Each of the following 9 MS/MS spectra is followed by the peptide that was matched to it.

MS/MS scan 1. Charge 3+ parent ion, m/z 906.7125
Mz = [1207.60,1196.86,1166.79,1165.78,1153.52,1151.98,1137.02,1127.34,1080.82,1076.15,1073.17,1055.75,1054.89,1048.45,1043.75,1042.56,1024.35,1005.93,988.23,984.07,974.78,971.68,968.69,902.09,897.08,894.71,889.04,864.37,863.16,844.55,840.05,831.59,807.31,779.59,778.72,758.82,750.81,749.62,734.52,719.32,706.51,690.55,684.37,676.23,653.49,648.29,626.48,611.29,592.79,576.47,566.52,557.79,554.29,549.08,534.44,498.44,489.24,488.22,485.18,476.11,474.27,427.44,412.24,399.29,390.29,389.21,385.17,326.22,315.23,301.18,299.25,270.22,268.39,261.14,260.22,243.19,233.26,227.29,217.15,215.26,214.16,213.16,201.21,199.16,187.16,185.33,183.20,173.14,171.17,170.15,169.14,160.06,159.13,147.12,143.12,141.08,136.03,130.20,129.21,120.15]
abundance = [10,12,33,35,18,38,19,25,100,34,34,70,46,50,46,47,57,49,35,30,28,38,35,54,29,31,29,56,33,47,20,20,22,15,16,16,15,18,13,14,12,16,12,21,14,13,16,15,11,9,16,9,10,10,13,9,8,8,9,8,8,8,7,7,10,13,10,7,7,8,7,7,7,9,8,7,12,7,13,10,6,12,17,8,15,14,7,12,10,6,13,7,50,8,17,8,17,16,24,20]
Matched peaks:
- 120.15: Imm-F
- 315.23: b3
- 385.17: b4-NH3
- 611.29: y5
- 719.32: b15++
- 863.16: b9
- 894.71: y8
- 1054.89: b21++
Candidates, best first:
1. EQGSSSSAEASGTEEEEEVPSFTMGR - good, 90%
Modified residues: none; Molecular formula: C108H168N30O50S; Calculated monoisotopic mass: 2717.1246 Da; Cleavages seen: 5 of 25; Protein: PRKR-interacting protein 1 (PRKRIP1, Q9H875); Taxon: Homo sapiens

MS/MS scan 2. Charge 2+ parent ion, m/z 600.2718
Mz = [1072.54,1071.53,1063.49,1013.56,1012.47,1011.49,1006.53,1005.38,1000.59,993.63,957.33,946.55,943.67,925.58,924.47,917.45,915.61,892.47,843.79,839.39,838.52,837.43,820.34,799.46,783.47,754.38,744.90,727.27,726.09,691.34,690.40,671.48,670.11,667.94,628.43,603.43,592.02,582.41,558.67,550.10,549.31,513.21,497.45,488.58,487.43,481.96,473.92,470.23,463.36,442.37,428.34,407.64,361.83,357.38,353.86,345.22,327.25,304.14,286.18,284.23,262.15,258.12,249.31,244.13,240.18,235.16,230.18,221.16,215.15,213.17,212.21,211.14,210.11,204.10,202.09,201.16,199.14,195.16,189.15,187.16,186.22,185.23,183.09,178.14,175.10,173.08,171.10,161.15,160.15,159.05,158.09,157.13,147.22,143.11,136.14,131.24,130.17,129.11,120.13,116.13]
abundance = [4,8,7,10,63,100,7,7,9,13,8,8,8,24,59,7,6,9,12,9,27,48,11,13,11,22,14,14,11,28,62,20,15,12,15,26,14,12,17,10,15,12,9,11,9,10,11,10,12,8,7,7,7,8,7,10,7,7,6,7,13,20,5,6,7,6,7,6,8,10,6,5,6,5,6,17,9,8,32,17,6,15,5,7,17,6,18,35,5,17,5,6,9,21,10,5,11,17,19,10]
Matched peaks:
- 120.13: Imm-F
- 157.13: y1-H2O
- 161.15: a2
- 171.10: b2-H2O
- 175.10: y1
- 189.15: b2
- 244.13: y2-H2O
- 258.12: b3-H2O
- 262.15: y2
- 345.22: b4-H2O
- 603.43: y4
- 690.40: y5
- 691.34: y5 M+1
- 837.43: y6
- 838.52: y6 M+1
- 924.47: y7
- 925.58: y7 M+1
- 1011.49: y8
- 1012.47: y8 M+1
Candidates, best first:
1. STSSFSC[+125.0477]LSR - good, 90%
Protein: Keratin, type II cytoskeletal 2 epidermal (KRT2, P35908); Taxon: Homo sapiens

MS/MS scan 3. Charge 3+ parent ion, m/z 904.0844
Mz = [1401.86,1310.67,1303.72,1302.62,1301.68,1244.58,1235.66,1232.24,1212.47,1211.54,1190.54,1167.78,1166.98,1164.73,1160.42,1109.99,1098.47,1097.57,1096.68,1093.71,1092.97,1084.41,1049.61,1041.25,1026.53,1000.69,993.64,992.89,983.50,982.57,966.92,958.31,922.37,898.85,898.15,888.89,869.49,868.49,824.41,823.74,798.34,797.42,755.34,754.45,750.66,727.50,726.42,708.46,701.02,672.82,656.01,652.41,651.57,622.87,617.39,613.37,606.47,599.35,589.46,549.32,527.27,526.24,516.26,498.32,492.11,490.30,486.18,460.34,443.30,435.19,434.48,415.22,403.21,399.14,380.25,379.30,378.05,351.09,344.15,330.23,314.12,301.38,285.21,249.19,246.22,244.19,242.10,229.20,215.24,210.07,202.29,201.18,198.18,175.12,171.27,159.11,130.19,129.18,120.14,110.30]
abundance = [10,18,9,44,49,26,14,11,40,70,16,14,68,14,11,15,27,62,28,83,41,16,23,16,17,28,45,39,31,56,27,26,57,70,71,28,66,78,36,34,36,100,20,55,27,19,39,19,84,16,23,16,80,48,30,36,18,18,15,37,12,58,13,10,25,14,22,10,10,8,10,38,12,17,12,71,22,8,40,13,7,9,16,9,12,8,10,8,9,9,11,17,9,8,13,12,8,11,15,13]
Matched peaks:
- 120.14: Imm-F
- 175.12: y1
- 242.10: b2
- 379.30: b3
- 380.25: b3 M+1
- 403.21: y2
- 498.32: y3-H2O or a4
- 516.26: y3
- 526.24: b4
- 527.27: b4 M+1
- 599.35: y4-H2O
- 606.47: b10++
- 613.37: b5
- 617.39: y4
- 622.87: y9++
- 651.57: y10++
- 656.01: b11++
- 701.02: y11++
- 708.46: b6-H2O
- 726.42: b6
- 727.50: b6 M+1
- 750.66: y12++
- 754.45: y5
- 755.34: y5 M+1
- 797.42: b7
- 798.34: b7 M+1
- 823.74: y20+++
- 868.49: b8
- 869.49: y6
- 898.15: p-H2O+++
- 922.37: y14++
- 982.57: y7
- 983.50: y7 M+1
- 992.89: y16++
- 1049.61: y17++
- 1092.97: y18++
- 1096.68: b9
- 1097.57: y8
- 1098.47: y8 M+1
- 1166.98: y19++
- 1211.54: b10
- 1212.47: b10 M+1
- 1244.58: y9
- 1301.68: y10
- 1302.62: y10 M+1
- 1310.67: b11
Candidates, best first:
1. [+42.0106]-AQHFSLAAC[+125.0477]DVVGFDLDHTLC[+125.0477]R - good, 90%
Protein: 5'-nucleotidase domain-containing protein 1 (NT5DC1, Q5TFE4); Taxon: Homo sapiens

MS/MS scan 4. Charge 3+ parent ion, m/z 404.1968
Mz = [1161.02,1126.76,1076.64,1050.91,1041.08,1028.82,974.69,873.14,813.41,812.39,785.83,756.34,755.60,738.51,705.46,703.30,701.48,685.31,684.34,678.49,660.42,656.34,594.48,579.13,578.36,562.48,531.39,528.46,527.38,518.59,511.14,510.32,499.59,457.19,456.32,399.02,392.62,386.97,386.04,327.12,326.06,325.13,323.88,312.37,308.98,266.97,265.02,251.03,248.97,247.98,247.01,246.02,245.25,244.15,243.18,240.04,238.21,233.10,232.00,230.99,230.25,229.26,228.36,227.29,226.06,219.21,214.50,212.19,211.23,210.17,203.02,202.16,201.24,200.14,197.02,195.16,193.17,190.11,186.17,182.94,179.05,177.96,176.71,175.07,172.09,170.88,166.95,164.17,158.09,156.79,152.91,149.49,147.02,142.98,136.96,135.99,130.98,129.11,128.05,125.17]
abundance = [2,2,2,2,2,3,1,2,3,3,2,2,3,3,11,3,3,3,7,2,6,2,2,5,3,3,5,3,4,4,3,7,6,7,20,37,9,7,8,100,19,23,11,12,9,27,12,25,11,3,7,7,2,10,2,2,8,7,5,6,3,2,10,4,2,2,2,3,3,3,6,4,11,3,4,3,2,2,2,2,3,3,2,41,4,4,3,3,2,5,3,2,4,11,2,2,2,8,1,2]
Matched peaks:
- 175.07: y1
- 210.17: b2-H2O
- 228.36: b2 or b4++
- 312.37: y2
- 327.12: b3
- 399.02: y3
- 456.32: b4
- 457.19: b4 M+1
- 527.38: y4
- 684.34: b5
- 685.31: b5 M+1
- 812.39: b6
Candidates, best first:
1. ARVEC[+125.0477]QSHR - good, 90%
Protein: Proteasome subunit alpha type-7 (PSMA7, O14818); Taxon: Homo sapiens

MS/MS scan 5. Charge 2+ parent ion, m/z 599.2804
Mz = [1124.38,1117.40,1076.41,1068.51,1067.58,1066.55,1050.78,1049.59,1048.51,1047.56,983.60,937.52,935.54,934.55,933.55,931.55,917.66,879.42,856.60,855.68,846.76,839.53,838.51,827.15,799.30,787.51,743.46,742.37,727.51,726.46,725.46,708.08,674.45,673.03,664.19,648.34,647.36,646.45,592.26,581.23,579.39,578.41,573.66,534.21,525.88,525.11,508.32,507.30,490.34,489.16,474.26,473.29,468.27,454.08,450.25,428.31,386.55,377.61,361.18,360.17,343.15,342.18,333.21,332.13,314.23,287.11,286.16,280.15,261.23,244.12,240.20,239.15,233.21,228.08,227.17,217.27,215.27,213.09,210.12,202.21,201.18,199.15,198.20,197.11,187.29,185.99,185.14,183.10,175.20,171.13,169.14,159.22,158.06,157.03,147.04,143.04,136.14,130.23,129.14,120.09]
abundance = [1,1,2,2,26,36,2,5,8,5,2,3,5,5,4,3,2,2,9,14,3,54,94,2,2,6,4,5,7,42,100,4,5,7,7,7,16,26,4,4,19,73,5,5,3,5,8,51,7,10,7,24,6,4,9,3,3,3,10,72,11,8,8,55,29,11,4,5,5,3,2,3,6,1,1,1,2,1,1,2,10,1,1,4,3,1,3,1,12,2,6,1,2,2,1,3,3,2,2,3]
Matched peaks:
- 120.09: Imm-F
- 175.20: y1
- 286.16: y2-NH3
- 332.13: a2
- 342.18: b2-H2O
- 343.15: b2-NH3
- 360.17: b2
- 361.18: b2 M+1
- 450.25: y3
- 473.29: b3
- 474.26: b3 M+1
- 507.30: y4
- 508.32: y4 M+1
- 578.41: y5
- 579.39: y5 M+1
- 725.46: y6
- 726.46: y6 M+1
- 838.51: y7
- 839.53: y7 M+1
- 1066.55: y8
- 1067.58: y8 M+1
Candidates, best first:
1. MC[+125.0477]LFAGFQR - good, 90%
Protein: Heterogeneous nuclear ribonucleoprotein U (HNRNPU, Q00839); Taxon: Homo sapiens

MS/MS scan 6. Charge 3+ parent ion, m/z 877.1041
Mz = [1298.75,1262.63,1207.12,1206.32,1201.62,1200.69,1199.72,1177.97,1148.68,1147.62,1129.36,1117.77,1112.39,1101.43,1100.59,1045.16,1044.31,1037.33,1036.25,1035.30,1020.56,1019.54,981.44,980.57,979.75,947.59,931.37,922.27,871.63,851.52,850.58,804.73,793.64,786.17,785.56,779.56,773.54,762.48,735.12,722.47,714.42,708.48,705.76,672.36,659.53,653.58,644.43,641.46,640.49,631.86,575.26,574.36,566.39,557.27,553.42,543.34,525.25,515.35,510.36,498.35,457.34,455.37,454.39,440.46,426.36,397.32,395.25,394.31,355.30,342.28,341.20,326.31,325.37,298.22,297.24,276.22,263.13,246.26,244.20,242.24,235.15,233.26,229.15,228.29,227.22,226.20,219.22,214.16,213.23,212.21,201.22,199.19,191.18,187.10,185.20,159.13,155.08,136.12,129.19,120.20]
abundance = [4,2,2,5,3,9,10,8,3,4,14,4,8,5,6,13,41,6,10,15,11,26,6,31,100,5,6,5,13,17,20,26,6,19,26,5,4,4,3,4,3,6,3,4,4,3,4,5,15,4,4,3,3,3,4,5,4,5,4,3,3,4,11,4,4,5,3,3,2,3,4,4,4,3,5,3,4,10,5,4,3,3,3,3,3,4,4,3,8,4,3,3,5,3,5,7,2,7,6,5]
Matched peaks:
- 120.20: Imm-F
- 191.18: a2
- 201.22: b2-H2O
- 219.22: b2
- 246.26: y2
- 276.22: b3
- 543.34: b6
- 575.26: y5
- 672.36: b7
- 722.47: y6
- 785.56: y21+++
- 804.73: y22+++
- 979.75: y17++
- 1019.54: y9
- 1020.56: y9 M+1
- 1035.30: y18-H2O++
- 1044.31: y18++
- 1100.59: y19++
- 1129.36: y20++
- 1147.62: y10
- 1148.68: y10 M+1
- 1206.32: y22++
- 1262.63: y11
Candidates, best first:
1. AFGPGLEPTGC[+125.0477]IVDKPAEFTIDAR - good, 90%
Protein: Filamin-C (FLNC, Q14315); Taxon: Homo sapiens

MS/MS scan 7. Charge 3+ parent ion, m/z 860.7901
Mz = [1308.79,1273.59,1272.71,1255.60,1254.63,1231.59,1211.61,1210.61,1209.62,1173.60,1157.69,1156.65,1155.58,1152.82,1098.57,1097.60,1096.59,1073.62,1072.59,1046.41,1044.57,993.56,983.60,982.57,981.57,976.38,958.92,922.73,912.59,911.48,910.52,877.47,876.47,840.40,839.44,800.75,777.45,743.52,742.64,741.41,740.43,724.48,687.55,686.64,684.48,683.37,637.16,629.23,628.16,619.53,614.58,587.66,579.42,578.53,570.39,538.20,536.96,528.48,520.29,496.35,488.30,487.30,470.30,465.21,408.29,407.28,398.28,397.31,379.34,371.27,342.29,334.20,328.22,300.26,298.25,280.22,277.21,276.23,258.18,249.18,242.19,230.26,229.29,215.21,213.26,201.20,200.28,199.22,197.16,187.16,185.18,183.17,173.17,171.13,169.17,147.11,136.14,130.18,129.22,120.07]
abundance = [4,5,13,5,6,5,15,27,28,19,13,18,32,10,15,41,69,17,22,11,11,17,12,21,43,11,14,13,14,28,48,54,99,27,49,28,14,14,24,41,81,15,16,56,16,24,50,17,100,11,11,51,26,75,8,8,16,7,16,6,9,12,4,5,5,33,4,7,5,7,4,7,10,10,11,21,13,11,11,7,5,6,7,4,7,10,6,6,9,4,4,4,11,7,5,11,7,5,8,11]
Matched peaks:
- 136.14: Imm-Y
- 147.11: y1
- 185.18: b2
- 258.18: y2-H2O
- 276.23: y2
- 342.29: y5++
- 407.28: y3
- 408.29: y3 M+1
- 487.30: b8++
- 520.29: y4
- 536.96: b9++
- 587.66: b10++
- 637.16: b11++
- 683.37: y5
- 686.64: b12++
- 740.43: y6
- 741.41: y6 M+1
- 777.45: b6
- 800.75: b14++
- 839.44: y7
- 840.40: y7 M+1
- 876.47: b7
- 877.47: b7 M+1
- 910.52: y8
- 911.48: y8 M+1
- 981.57: y9
- 982.57: y9 M+1
- 1044.57: a9
- 1072.59: b9
- 1073.62: b9 M+1
- 1096.59: y10
- 1097.60: y10 M+1
- 1155.58: b10-H2O
- 1173.60: b10
- 1209.62: y11
- 1210.61: y11 M+1
- 1272.71: b11
- 1273.59: b11 M+1
- 1308.79: y12
Candidates, best first:
1. ALC[+125.0477]HLNVPVTVVLDAAVGYIMEK - good, 90%
Protein: Translation initiation factor eIF2B subunit alpha (EIF2B1, Q14232); Taxon: Homo sapiens

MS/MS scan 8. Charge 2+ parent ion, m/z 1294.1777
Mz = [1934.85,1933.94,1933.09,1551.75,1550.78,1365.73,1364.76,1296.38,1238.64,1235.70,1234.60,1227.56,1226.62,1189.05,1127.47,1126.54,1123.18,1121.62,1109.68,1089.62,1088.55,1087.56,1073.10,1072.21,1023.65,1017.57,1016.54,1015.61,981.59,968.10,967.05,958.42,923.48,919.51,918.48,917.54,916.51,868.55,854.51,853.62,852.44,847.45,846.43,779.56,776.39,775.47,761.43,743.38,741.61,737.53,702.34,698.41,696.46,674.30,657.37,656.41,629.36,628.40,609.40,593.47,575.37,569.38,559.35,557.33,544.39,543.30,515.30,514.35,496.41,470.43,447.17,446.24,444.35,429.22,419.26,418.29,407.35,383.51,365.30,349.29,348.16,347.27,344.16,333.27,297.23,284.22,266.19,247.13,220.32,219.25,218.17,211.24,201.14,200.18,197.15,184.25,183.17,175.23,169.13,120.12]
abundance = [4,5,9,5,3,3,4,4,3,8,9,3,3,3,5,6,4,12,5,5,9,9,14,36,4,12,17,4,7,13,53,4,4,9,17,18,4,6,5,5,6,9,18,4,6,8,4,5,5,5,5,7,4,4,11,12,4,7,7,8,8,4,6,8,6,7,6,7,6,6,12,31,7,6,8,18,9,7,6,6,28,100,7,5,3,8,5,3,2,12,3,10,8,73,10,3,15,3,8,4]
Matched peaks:
- 120.12: Imm-F
- 183.17: b2-NH3
- 200.18: b2 or y2-H2O
- 218.17: y2
- 347.27: b3
- 418.29: a4
- 429.22: b4-NH3
- 446.24: b4
- 447.17: b4 M+1
- 543.30: b5
- 559.35: y4
- 628.40: a6
- 656.41: b6
- 674.30: y5
- 846.43: y7
- 847.45: y7 M+1
- 852.44: b8
- 868.55: y16++
- 917.54: y8
- 1016.54: y9
- 1017.57: y9 M+1
- 1087.56: y10
- 1234.60: y11
- 1235.70: y11 M+1
Candidates, best first:
1. AQFVPLPVSVSVEFAVAATDC[+125.0477]IAK - good, 90%
Protein: Alpha-2-HS-glycoprotein (AHSG, P12763); Taxon: Bos taurus

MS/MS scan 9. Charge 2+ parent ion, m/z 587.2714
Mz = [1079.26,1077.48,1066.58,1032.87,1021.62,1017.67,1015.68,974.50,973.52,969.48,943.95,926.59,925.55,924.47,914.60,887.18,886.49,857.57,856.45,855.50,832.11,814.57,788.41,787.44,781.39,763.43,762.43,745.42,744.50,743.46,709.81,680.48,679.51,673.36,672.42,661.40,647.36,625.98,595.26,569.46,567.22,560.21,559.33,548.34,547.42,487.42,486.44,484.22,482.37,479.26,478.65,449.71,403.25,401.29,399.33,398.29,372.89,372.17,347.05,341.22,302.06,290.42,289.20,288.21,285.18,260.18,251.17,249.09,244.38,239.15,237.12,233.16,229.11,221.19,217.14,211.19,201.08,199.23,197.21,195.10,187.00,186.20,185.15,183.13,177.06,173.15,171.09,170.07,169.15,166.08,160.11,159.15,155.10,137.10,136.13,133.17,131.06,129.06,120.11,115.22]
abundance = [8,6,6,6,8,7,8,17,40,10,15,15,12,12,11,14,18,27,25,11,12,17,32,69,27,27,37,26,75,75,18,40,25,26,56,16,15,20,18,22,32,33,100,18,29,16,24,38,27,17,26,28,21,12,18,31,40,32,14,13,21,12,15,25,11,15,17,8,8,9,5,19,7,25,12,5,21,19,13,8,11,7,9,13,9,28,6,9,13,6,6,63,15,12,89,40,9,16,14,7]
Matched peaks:
- 159.15: Imm-W
- 173.15: a2
- 183.13: b2-H2O
- 201.08: b2
- 403.25: y2
- 484.22: b4-H2O or y3-H2O
- 559.33: y4
- 560.21: y4 M+1
- 672.42: y5
- 673.36: y5 M+1
- 787.44: y6
- 788.41: y6 M+1
- 973.52: y7
- 974.50: y7 M+1
Candidates, best first:
1. EAWDLGVC[+125.0477]R - good, 90%
Protein: E3 ubiquitin-protein ligase TRIM21 (TRIM21, P19474); Taxon: Homo sapiens

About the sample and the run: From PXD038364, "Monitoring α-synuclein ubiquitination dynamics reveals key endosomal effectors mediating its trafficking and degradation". This one is from Homo sapiens. Proteolytic enzyme: trypsin. Fragment tolerance: 0.5 m/z.